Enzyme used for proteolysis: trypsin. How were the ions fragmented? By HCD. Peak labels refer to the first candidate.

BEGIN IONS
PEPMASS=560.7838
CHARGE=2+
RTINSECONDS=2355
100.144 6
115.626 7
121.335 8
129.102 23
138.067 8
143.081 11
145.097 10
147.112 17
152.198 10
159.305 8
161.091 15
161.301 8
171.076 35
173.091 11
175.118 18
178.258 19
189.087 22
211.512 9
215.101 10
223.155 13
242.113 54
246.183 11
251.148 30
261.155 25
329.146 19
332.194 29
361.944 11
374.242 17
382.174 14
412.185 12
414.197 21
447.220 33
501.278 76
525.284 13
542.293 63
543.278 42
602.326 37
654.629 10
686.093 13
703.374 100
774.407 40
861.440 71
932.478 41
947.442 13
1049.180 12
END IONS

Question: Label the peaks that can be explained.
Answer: y7 at 703.374; y5 at 501.278; y9 at 861.440; b3-H2O at 242.113; y10 at 932.478; y8 at 774.407; y6 at 602.326; b2-H2O at 171.076; b2 at 189.087; b4-H2O at 329.146; y1 at 175.118; a2 at 161.091; internal TA at 173.091; internal TA-CO at 145.097

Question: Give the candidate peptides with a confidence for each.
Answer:
1. STASATTPTAGR - 99%